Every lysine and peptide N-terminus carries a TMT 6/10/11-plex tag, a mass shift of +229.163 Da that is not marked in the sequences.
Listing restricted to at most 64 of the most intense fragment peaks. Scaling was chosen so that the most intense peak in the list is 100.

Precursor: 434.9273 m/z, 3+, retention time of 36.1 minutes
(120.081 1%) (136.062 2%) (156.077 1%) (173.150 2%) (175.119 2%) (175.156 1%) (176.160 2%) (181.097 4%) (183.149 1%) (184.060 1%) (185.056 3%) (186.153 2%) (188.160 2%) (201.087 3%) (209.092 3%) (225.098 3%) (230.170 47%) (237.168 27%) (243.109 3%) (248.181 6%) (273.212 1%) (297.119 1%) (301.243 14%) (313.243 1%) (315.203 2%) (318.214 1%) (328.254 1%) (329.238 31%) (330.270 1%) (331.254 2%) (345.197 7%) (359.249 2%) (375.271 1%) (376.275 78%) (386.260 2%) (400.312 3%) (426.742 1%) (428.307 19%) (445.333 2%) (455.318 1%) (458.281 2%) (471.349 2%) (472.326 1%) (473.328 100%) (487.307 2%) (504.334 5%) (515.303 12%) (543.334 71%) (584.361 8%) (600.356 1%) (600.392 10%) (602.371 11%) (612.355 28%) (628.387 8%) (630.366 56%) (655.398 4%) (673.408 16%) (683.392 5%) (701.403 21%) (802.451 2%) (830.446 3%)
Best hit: VVDSAEPK, 99%
Mods: only the fixed ones; Theoretical neutral mass: 1301.7597 Da; Intensity explained: 84%; Backbone bonds with an ion: 7 of 7; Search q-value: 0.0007; Precursor neutral mass: 1301.760 Da; Residues the ladder does not order: none
Ions assigned:
201.087,int AE
230.170,tag ion
237.168,y2++
301.243,a1
329.238,b1
359.249,y1-NH3
376.275,y1
400.312,a2
428.307,b2
455.318,y2-H2O
473.328,y2
543.334,b3
584.361,y3-H2O
602.371,y3
612.355,b4-H2O
630.366,b4
655.398,y4-H2O
673.408,y4
683.392,b5-H2O
701.403,b5
802.451,a6
830.446,b6

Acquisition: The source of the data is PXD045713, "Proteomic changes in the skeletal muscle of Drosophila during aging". Organism of origin: Drosophila melanogaster. Sample conditions: run type: fraction series; strain: w1118; material: thorax (skeletal muscle), male; mixed conditions: age 1 week and 8 weeks; fraction: 9. Digest: trypsin. The spectra come from Orbitrap Fusion, and fragmentation was by HCD.